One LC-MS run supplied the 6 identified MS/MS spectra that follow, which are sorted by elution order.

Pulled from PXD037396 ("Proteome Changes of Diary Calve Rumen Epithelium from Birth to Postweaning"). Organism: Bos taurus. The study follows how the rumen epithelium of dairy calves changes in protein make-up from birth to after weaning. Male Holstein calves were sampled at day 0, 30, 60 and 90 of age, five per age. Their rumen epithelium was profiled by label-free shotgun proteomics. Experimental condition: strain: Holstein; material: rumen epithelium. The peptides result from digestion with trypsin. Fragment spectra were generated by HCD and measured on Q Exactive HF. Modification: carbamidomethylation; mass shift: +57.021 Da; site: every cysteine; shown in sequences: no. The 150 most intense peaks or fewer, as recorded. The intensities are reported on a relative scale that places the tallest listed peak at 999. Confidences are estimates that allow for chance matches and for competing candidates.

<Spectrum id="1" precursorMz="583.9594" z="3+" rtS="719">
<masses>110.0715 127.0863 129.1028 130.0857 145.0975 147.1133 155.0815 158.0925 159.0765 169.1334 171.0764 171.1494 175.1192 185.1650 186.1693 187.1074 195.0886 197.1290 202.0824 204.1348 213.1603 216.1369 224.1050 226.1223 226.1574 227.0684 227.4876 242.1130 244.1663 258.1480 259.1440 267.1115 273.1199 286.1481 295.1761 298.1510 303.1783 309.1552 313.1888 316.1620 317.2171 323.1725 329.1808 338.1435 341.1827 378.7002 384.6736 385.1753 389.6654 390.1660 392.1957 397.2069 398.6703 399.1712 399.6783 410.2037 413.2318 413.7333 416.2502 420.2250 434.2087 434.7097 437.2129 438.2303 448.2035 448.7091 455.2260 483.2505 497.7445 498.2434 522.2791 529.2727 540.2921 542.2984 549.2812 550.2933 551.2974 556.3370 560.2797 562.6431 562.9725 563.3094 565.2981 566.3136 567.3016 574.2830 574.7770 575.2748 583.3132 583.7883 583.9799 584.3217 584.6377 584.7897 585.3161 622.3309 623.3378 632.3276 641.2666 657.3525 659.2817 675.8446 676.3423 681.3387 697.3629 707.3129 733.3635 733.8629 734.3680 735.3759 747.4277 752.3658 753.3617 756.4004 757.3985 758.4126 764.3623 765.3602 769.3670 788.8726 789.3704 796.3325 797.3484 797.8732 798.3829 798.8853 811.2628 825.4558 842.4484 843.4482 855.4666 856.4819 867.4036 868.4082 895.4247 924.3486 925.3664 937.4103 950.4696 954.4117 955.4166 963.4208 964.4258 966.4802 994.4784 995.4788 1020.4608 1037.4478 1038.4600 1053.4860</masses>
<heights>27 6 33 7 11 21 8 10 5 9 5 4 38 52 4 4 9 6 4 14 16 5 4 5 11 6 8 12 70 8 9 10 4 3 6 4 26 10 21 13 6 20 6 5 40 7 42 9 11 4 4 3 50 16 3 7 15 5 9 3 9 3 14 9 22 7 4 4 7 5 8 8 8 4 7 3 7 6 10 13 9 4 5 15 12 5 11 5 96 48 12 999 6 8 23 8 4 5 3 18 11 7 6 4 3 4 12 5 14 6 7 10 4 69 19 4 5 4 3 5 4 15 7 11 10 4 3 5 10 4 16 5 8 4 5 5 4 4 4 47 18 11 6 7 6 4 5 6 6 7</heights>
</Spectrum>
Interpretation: DRDGQSHVVPVAADQR
Posterior probability: 90%
Mass error: +0.5 ppm | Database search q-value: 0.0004
Assignments: y1 +R at 175.1192; y2 +Q at 303.1783; y5 +AAD at 560.2797; y7 +PV at 756.4004; y7++ at 378.7002; y8 +V at 855.4666; b6 at 659.2817; b7 +H at 796.3325; b7++ at 398.6703; b8++ +V at 448.2035; b9 +V at 994.4784; b9++ at 497.7445; y1-NH3 at 158.0925; y2-NH3 at 286.1481; b6-H2O at 641.2666; b7-H2O++ at 389.6654; a9 at 966.4802; internal GQS at 273.1199; H immonium at 110.0715; b7-H2O++ isotope at 390.1660; b7++ isotope at 399.1712; b8++ isotope at 448.7091; b9++ isotope at 498.2434; y7 isotope at 757.3985; b9 isotope at 995.4788

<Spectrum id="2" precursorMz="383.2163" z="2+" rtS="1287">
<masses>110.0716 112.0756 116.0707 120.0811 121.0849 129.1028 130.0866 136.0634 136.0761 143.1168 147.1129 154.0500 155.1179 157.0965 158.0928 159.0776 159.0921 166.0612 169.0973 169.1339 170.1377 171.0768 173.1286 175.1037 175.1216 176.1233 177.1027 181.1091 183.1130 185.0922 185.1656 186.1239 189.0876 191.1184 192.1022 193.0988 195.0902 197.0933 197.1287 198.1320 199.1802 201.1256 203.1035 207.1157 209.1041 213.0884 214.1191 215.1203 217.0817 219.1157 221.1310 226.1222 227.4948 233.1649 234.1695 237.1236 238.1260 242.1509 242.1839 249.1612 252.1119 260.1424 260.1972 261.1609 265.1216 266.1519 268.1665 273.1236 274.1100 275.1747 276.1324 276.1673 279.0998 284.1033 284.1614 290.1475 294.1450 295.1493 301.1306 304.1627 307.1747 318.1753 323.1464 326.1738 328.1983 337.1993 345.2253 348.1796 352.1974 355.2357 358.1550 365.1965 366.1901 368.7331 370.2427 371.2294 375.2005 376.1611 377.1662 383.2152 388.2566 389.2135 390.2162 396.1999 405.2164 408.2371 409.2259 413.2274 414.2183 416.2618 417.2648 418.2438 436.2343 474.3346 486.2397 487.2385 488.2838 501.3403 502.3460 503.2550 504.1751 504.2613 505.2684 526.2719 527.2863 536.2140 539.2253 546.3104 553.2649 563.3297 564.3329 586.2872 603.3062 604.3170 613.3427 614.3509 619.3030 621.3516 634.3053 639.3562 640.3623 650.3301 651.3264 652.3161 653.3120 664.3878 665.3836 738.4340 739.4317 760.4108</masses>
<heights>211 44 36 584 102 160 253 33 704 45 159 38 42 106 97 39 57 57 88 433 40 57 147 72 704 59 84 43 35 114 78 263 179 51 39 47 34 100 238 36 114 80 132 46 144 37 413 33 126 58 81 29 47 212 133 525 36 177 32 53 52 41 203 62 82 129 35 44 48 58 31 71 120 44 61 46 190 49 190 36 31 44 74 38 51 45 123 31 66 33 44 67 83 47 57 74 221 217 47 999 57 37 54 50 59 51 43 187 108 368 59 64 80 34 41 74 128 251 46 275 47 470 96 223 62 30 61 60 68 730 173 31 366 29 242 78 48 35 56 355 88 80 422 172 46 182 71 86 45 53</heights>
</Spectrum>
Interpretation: TTFAGLR
Posterior probability: 99%
Mass error: -0.1 ppm | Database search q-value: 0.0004 | Protein match: Epiplakin 1 (EPPK1, A0A3Q1LMV9)
Assignments: y1 +R at 175.1216; y3 +GL at 345.2253; y4 +A at 416.2618; y5 +F at 563.3297; y6 +T at 664.3878; b2 +TT at 203.1035; y1-NH3 at 158.0928; y3-NH3 at 328.1983; y5-NH3 at 546.3104; b2-H2O at 185.0922; parent++ at 383.2152; internal AGL at 242.1509; F immonium at 120.0811; F immonium isotope at 121.0849; y1 isotope at 176.1233; y4 isotope at 417.2648; y5 isotope at 564.3329

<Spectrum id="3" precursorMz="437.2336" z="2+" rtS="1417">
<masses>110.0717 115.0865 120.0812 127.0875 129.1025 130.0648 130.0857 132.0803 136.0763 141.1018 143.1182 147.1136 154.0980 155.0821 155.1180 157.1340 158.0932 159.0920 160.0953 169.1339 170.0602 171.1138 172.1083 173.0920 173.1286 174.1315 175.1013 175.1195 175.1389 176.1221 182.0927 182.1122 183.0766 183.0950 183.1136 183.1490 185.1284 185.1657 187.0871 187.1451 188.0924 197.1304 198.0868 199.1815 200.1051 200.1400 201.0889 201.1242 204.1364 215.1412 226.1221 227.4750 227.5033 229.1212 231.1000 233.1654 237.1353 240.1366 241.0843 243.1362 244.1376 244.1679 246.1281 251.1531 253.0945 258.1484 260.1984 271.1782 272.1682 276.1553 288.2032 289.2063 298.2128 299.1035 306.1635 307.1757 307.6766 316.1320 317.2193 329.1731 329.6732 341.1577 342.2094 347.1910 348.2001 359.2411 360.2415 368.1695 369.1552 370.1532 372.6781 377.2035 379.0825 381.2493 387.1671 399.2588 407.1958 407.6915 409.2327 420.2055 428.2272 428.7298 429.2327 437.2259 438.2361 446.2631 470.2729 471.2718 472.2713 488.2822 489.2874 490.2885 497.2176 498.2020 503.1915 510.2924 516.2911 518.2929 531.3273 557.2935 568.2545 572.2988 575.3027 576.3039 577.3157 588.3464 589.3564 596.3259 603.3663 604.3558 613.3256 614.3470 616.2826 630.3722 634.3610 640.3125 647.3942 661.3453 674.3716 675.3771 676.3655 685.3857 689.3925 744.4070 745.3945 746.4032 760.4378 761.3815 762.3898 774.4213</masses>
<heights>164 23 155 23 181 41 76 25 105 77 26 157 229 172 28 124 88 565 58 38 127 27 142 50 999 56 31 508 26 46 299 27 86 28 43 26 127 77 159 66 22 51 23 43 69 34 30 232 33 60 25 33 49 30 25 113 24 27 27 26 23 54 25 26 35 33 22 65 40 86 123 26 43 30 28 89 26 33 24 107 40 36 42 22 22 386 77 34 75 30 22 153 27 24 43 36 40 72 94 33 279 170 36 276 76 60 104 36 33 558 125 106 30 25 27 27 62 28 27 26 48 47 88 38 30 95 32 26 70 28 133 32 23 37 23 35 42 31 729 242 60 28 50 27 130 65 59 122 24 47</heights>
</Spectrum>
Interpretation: QAWEAIR
Posterior probability: 99%
Mass error: +2.5 ppm | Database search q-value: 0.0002 | Protein match: Methylthioribose-1-phosphate isomerase (MRI1, Q2NL31)
Assignments: y1 +R at 175.1195; y2 +I at 288.2032; y3 +A at 359.2411; y4 +E at 488.2822; y5 +W at 674.3716; y6 +A at 745.3945; b2 +QA at 200.1051; y1-NH3 at 158.0932; y2-NH3 at 271.1782; y3-NH3 at 342.2094; y4-H2O at 470.2729; y5-NH3++ at 329.1731; b2-H2O at 182.0927; b2-NH3 at 183.0766; b3-H2O at 368.1695; b3-NH3 at 369.1552; b4-H2O at 497.2176; b4-NH3 at 498.2020; b5-H2O at 568.2545; a2 at 172.1083; parent-H2O++ at 428.2272; internal AI-CO at 157.1340; internal EA-CO at 173.0920; internal AI at 185.1284; internal EA at 201.0889; internal WE at 316.1320; internal AWE at 387.1671; W immonium at 159.0920; W immonium isotope at 160.0953; y1 isotope at 176.1221; b2-H2O isotope at 183.0950; y2 isotope at 289.2063; y5-NH3++ isotope at 329.6732; y3 isotope at 360.2415; parent-H2O++ isotope at 428.7298; parent-H2O++ 2nd isotope at 429.2327; y4-H2O isotope at 471.2718; y4 isotope at 489.2874; y5 isotope at 675.3771; y6 isotope at 746.4032

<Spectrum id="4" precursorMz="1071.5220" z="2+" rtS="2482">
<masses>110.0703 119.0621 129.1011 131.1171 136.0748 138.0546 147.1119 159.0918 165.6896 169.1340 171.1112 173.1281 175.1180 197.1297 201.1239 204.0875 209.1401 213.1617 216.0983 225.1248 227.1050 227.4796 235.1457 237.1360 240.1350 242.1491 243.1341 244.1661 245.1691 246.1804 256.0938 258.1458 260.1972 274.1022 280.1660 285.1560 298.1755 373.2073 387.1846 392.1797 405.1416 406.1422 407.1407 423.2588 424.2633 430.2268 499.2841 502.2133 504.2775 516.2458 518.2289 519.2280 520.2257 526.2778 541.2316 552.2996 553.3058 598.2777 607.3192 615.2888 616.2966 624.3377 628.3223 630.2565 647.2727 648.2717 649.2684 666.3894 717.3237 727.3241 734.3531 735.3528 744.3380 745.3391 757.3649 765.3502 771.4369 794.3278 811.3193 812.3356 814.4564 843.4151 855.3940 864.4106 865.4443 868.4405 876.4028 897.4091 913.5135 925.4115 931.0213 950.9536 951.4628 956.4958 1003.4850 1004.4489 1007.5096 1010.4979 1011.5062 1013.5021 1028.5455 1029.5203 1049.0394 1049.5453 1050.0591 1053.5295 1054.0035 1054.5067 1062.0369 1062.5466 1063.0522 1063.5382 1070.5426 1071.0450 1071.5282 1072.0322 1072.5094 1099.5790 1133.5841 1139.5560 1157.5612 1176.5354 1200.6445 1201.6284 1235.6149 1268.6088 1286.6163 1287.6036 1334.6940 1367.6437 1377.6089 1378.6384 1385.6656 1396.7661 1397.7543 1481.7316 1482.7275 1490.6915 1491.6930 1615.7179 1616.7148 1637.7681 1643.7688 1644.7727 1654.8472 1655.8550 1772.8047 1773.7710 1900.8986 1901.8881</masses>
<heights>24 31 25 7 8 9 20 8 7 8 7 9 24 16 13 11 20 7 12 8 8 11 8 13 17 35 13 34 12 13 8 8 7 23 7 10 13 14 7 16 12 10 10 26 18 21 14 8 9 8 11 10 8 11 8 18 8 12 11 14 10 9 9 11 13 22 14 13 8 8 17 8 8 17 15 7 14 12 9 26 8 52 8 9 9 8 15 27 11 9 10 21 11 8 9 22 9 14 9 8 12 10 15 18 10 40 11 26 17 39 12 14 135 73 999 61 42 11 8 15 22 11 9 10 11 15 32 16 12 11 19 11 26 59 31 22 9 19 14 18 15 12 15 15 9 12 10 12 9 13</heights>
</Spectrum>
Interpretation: LQKEEEVEFLYNENMVK
Posterior probability: 99%
Mass error: -2.6 ppm | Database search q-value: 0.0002 | Protein match: Isoleucine--tRNA ligase, cytoplasmic (IARS1, A0AAA9TK25)
Assignments: y1 +K at 147.1119; y2 +V at 246.1804; y6 at 734.3531; y7 +Y at 897.4091; y8 +L at 1010.4979; y9 +F at 1157.5612; y10 +E at 1286.6163; y11 +V at 1385.6656; y13 +EE at 1643.7688; y14 +E at 1772.8047; y15 +K at 1900.8986; y15++ at 950.9536; b2 +LQ at 242.1491; b4 +KE at 499.2841; b5 +E at 628.3223; b6 +E at 757.3649; y1-H2O at 129.1011; y6-NH3 at 717.3237; y9-H2O at 1139.5560; y10-H2O at 1268.6088; y11-H2O at 1367.6437; b2-NH3 at 225.1248; parent++ at 1071.5282; internal KEE at 387.1846; Y immonium at 136.0748; y6 isotope at 735.3528; y15++ isotope at 951.4628; y8 isotope at 1011.5062; parent++ isotope at 1072.0322; y13 isotope at 1644.7727; y15 isotope at 1901.8881

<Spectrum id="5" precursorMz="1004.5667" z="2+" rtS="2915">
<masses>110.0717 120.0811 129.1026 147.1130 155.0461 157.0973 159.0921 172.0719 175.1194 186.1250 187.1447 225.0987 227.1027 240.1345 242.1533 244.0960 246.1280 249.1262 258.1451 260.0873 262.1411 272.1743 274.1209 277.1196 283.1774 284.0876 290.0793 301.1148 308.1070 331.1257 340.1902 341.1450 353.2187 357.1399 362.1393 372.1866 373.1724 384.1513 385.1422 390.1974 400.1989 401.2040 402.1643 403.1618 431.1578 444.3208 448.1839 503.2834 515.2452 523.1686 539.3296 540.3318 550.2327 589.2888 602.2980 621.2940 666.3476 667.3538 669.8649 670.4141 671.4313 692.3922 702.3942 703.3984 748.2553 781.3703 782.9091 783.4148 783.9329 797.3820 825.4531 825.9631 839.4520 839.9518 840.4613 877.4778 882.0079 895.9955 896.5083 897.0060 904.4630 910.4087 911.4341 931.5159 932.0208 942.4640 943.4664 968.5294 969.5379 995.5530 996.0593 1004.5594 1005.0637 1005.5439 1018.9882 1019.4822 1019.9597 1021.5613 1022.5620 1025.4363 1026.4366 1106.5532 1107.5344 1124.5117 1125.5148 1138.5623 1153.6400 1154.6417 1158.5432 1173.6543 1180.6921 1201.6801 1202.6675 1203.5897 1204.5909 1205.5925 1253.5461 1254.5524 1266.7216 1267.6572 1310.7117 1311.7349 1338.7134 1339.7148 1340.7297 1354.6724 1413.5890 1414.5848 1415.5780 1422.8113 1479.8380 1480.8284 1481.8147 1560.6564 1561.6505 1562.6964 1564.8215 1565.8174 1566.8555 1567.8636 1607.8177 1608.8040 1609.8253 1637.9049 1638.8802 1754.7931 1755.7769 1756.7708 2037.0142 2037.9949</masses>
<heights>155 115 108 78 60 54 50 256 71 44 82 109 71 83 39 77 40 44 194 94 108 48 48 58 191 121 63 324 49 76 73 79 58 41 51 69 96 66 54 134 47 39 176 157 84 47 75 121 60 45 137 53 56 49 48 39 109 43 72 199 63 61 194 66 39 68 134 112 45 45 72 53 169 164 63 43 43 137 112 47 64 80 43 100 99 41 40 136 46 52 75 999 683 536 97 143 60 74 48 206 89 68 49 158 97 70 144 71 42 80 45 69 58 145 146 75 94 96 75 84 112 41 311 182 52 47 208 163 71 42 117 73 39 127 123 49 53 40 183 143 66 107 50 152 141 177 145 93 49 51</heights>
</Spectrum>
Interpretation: VLQLSDTAIVPISYHVPR
Posterior probability: 90%
Mass error: +1.8 ppm | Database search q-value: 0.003 | Protein match: Coronin-7 (CORO7, Q0V8F1)
Assignments: y1 +R at 175.1194; y2 +P at 272.1743; y8 at 968.5294; y10 +IV at 1180.6921; b15 at 1637.9049; y15-H2O++ at 825.4531; parent-H2O++ at 995.5530; parent-NH3++ at 996.0593; H immonium at 110.0717; y8 isotope at 969.5379
Looks chimeric with: GNEFFCEVDEDYIQDK (2+), giving y1 at 147.1130; b2 at 172.0719; y2 at 262.1411; b3 at 301.1148; b4 at 448.1839; y4 at 503.2834; y5 at 666.3476; y9 at 1124.5117; y11 at 1413.5890; y12 at 1560.6564

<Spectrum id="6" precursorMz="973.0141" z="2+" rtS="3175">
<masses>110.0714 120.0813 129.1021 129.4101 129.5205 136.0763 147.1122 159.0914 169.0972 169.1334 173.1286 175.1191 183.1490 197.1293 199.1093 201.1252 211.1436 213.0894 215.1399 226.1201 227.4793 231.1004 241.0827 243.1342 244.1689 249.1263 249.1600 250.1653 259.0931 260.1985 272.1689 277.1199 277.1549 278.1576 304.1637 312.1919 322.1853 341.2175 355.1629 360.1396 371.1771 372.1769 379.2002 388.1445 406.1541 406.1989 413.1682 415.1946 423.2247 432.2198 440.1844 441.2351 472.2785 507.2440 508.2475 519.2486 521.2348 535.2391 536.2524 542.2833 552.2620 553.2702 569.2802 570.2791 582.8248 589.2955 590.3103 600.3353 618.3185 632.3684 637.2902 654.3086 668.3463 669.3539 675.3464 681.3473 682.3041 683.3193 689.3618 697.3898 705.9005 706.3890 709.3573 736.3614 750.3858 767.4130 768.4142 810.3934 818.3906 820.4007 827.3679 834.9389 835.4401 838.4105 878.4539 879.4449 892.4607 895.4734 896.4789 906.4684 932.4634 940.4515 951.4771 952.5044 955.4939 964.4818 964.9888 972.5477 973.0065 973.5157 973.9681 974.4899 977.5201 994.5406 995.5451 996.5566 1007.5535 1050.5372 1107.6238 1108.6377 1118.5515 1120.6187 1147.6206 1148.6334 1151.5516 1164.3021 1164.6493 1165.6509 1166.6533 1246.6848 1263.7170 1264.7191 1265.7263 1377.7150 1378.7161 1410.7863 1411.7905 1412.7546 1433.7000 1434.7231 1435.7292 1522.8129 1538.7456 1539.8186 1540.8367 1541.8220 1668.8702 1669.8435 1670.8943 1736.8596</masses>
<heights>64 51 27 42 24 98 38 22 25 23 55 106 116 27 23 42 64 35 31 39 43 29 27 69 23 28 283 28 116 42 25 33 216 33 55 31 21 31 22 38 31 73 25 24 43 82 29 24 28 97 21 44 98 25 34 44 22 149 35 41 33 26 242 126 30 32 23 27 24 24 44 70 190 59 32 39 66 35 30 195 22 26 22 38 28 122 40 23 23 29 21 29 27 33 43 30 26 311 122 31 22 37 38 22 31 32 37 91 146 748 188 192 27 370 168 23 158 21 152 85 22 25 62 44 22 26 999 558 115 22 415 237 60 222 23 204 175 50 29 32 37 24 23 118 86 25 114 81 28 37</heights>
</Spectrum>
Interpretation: YLEEFVGLVQVVHQER
Posterior probability: 99%
Mass error: +1.6 ppm | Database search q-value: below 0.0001 | Protein match: Endothelial protein C receptor (PROCR, Q28105)
Assignments: y1 +R at 175.1191; y2 +E at 304.1637; y3 +Q at 432.2198; y4 +H at 569.2802; y5 +V at 668.3463; y6 +V at 767.4130; y7 +Q at 895.4734; y8 +V at 994.5406; y9 +L at 1107.6238; y10 +G at 1164.6493; y10++ at 582.8248; y11 +V at 1263.7170; y11++ at 632.3684; y12 +F at 1410.7863; y12++ at 705.9005; y13 +E at 1539.8186; y14 +E at 1668.8702; y14++ at 834.9389; b2 +YL at 277.1549; b3 +E at 406.1989; b4 +E at 535.2391; b5 +F at 682.3041; b8 +VGL at 951.4771; y3-NH3 at 415.1946; y6-NH3 at 750.3858; y7-NH3 at 878.4539; y8-NH3 at 977.5201; y10-NH3 at 1147.6206; y11-NH3 at 1246.6848; y12-NH3++ at 697.3898; y13-NH3 at 1522.8129; a2 at 249.1600; a4 at 507.2440; a5 at 654.3086; parent++ at 973.0065; internal LE-CO at 215.1399; internal EE-H2O at 241.0827; internal LE at 243.1342; internal EE at 259.0931; internal EF at 277.1199; internal LVQ at 341.2175; internal LEE at 372.1769; internal LEEF at 519.2486; H immonium at 110.0714; F immonium at 120.0813; Y immonium at 136.0763; a2 isotope at 250.1653; b2 isotope at 278.1576; y4 isotope at 570.2791; y5 isotope at 669.3539; y6 isotope at 768.4142; y14++ isotope at 835.4401; y7 isotope at 896.4789; y8 isotope at 995.5451; y8 2nd isotope at 996.5566; y10-NH3 isotope at 1148.6334; y10 isotope at 1165.6509; y10 2nd isotope at 1166.6533; y11 isotope at 1264.7191; y11 2nd isotope at 1265.7263; y12 isotope at 1411.7905